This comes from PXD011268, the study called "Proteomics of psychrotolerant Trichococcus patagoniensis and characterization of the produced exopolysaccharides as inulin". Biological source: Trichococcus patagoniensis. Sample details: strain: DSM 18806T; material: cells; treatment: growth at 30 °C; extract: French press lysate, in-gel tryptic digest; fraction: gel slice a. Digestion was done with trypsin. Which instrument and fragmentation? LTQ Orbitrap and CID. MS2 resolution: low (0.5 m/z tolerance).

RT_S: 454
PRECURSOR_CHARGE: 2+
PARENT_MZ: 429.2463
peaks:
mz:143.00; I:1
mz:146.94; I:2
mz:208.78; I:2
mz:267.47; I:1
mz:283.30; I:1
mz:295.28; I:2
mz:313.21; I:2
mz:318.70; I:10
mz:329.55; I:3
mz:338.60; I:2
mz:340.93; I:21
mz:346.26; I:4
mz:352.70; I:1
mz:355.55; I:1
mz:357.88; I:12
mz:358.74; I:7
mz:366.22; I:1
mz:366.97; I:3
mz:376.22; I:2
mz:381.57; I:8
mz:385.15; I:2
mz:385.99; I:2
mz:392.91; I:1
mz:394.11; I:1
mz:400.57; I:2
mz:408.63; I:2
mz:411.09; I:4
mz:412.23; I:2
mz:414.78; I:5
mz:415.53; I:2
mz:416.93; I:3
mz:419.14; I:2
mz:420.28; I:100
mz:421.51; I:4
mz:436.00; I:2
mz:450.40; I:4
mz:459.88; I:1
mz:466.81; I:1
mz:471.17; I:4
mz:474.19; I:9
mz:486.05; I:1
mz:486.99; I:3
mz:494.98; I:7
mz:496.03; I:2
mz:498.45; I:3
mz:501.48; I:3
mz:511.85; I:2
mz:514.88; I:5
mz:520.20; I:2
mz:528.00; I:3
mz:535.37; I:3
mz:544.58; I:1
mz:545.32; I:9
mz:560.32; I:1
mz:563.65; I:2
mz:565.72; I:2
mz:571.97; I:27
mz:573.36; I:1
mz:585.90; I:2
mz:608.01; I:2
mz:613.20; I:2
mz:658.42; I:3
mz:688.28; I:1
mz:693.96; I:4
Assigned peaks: 295.28 b3-H2O; 346.26 y3; 420.28 parent-H2O(2+); 474.19 y4; 545.32 y5; 658.42 y6
Sequence: QAIAQAQK [firm]
Elemental formula: C36H64N12O12; Explained intensity: 38%; Backbone bonds with an ion: 4 of 7; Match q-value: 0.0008; Order taken from the database: Q1-A2, A6-K8